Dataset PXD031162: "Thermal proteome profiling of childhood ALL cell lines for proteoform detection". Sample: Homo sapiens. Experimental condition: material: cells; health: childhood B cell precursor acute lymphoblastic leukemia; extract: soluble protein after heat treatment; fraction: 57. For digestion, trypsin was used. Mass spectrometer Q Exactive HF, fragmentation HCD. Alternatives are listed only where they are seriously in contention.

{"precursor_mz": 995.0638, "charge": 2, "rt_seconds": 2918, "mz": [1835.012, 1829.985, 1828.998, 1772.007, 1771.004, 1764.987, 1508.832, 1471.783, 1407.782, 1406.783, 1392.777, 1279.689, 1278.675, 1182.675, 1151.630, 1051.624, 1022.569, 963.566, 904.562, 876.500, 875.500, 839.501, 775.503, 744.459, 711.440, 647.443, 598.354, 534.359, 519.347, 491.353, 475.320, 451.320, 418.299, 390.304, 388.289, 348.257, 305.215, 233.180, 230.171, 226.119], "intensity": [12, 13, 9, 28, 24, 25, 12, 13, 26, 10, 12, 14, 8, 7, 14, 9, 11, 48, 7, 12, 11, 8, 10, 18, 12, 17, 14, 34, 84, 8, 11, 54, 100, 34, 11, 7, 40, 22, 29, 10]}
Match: [TMTpro]-LTPQMFQQLM[Oxidation]K[TMTpro], 99%
Modifications: a TMTpro tag on the N-terminus, oxidation on M10 and a TMTpro tag on K11
Molecular formula: C77[13C]14H151N17[15N]4O23S2
Monoisotopic mass: 1988.1084 Da
Precursor error: +2.3 ppm
Backbone bonds with an ion: 9 of 10
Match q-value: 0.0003
Protein match: Eukaryotic translation initiation factor 4 gamma 1 (EIF4G1, Q04637)
Protein positions: 771-781
Species: Homo sapiens
Precursor neutral mass: 1988.113 Da
Order not fixed by the main ion series: P3-Q4
Annotated peaks:
451.320	y1+
598.354	y2+
711.440	y3+
839.501	y4+
418.299	b1+
519.347	b2+
744.459	b4+
875.500	b5+
1022.569	b6+
1278.675	b8+
534.359	y2-CH4SO+
647.443	y3-CH4SO+
775.503	y4-CH4SO+
1406.783	y9-CH4SO+
390.304	a1+
491.353	a2+
226.119	PQ internal
305.215	intact tag
876.500	b5+ 13C